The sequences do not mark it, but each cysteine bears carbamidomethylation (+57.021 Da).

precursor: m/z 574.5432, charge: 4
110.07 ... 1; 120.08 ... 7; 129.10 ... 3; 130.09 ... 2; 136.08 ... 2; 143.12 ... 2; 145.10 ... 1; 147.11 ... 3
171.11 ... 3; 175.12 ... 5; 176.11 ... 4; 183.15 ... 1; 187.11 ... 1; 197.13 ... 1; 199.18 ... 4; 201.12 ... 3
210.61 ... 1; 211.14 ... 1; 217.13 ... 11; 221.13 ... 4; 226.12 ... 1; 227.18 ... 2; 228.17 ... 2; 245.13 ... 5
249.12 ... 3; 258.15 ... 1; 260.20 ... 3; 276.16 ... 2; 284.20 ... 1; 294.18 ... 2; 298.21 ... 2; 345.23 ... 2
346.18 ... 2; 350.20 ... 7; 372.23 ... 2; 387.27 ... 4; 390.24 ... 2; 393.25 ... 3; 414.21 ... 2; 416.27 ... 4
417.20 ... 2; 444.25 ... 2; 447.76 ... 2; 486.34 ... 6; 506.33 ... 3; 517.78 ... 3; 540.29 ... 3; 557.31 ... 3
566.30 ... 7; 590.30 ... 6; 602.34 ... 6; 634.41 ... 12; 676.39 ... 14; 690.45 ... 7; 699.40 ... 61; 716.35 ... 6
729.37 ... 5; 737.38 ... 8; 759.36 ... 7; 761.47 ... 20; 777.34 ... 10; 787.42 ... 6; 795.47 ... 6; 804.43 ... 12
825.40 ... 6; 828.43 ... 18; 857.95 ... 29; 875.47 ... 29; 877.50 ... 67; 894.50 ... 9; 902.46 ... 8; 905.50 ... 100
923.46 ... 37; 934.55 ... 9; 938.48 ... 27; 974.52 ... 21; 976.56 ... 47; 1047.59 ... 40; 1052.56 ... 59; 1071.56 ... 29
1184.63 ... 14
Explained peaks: y1 +R (175.12), y3 +AV (345.23), y4 +A (416.27), y5 +W (602.34), y6 +P (699.40), y6++ (350.20), y7 +E (828.43), y9 +DK (1071.56), y10 +L (1184.63), y15++ (857.95), b2 +FT (249.12), a2 (221.13), internal SIDK (444.25), imm(F) (120.08)
Peptide: FTTACSSIDKLDKEPWAAVR (near certain, 99%)
Error: +3.1 ppm
Share of listed intensity explained: 22%
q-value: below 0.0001
Precursor neutral mass: 2294.144 Da
Residues the ladder does not order: F1-T2, T3-C5, S6-K10, D12-K13, A18-V19

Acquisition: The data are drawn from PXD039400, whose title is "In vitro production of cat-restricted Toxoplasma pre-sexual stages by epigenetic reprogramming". The study covers Homo sapiens and Toxoplasma gondii RH. The sample: strain: RH AP2XII-1 mAID / AP2XI-2 mAID; material: infected human foreskin fibroblast cells; genotype: AP2XII-1 and AP2XI-2 conditional double knockdown (auxin-inducible degron); treatment: indole-3-acetic acid (AP2 depletion); time: 48 h; medium: DMEM with 10% fetal bovine serum. The proteins had been digested by trypsin. Spectrometer: Q Exactive HF.